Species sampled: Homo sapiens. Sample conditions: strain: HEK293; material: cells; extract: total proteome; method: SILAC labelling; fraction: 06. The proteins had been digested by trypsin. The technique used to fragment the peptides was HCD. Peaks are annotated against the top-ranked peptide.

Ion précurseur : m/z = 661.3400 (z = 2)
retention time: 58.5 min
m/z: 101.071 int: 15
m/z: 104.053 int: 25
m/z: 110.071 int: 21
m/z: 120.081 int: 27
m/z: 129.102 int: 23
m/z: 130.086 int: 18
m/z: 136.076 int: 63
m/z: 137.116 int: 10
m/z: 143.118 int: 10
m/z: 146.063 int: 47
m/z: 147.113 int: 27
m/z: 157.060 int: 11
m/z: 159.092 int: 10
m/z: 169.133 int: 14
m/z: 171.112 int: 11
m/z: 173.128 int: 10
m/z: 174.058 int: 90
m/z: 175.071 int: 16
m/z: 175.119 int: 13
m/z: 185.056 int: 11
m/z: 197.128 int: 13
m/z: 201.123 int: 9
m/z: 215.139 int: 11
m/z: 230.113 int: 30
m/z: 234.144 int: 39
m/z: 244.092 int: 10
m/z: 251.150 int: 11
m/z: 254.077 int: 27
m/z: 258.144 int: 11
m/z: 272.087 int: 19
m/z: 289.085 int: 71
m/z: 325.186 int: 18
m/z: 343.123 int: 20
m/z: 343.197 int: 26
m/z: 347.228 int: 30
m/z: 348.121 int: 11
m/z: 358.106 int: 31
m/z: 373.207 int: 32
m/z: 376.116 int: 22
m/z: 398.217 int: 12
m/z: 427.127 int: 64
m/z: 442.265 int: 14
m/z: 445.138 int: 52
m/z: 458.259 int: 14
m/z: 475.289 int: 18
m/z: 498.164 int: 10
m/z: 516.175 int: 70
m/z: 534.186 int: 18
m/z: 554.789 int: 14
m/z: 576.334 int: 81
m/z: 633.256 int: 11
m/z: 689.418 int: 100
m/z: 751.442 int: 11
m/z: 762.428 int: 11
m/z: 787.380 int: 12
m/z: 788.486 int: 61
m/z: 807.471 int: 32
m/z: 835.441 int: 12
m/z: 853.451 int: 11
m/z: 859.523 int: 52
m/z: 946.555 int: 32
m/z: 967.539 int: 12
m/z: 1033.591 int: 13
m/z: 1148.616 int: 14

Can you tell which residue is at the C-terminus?
Lysine, symbol K.

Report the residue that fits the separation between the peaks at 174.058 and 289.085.
Here the gap is 115.027, a match for aspartate (D) with its residue mass of 115.027.

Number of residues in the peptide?
A total of 12 residues.

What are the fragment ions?
147.113 y(1), 234.144 y(2), 347.228 y(3), 475.289 y(4), 576.334 y(5), 689.418 y(6), 788.486 y(7), 859.523 y(8), 946.555 y(9), 1033.591 y(10), 1148.616 y(11), 174.058 b(1), 289.085 b(2), 376.116 b(3), 534.186 b(5), 633.256 b(6), 129.102 y(1)-H2O, 130.086 y(1)-NH3, 458.259 y(4)-NH3, 358.106 b(3)-H2O, 445.138 b(4)-H2O, 516.175 b(5)-H2O, 146.063 a(1), 348.121 a(3), 143.118 int. AV-CO, 157.060 int. SS-H2O, 171.112 int. AV, 173.128 int. IS-CO, 175.071 int. SS, 197.128 int. IT-H2O, 201.123 int. IS, 215.139 int. IT, 230.113 int. TQ, 258.144 int. SAV, 325.186 int. ITQ-H2O, 343.197 int. ITQ, 442.265 int. VITQ, 101.071 Q immonium, 104.053 M immonium

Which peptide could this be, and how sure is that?
(ac)-MDSSAVITQISK
How sure: 90%